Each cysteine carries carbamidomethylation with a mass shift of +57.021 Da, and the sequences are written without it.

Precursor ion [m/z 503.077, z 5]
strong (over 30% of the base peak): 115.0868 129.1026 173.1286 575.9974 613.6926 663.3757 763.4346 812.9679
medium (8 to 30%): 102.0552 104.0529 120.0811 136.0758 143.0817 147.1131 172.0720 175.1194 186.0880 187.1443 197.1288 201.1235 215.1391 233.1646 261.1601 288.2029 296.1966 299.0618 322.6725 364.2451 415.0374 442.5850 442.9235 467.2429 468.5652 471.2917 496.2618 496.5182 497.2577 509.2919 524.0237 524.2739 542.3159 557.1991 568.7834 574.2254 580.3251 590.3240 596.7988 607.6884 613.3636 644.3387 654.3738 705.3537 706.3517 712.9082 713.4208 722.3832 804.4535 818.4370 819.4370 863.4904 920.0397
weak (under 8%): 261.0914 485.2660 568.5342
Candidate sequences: {"AAMENGVLTVTVPKEEDKKPQVK": "99%"}
Modified residues: none
Backbone bonds with an ion: 11 of 22
Precursor neutral mass: 2510.349 Da
Order taken from the database: M3-G6, P13-D17, P20-V22
Peak annotations:
ion	m/z
Imm-E	102.0552
Imm-M	104.0529
a_2+	115.0868
y_1-H2O+	129.1026
b_2+	143.0817
y_1+	147.1131
int. NG	172.0720
int. TV-CO	173.1286
int. LT-CO	187.1443
int. VP	197.1288
int. TV	201.1235
int. LT	215.1391
int. ME	261.0914
y_6++	364.2451
y_11+++	442.5850
y_11+++ isotope	442.9235
y_4+	471.2917
y_13+++	509.2919
y_14+++	542.3159
b_6-NH3+	557.1991
b_6+	574.2254
y_15+++	575.9974
y_16+++	613.6926
y_11-H2O++	654.3738
y_11++	663.3757
y_12++	712.9082
y_13++	763.4346
y_14-NH3++	804.4535
y_14++	812.9679
y_15++	863.4904
y_16++	920.0397

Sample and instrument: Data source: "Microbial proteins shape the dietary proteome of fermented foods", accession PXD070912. Recorded for this sample: material: tempeh; extract: SDS lysate, S-Trap tryptic peptides. The enzyme used for digestion was trypsin. Acquisition: HCD on Orbitrap Exploris 480.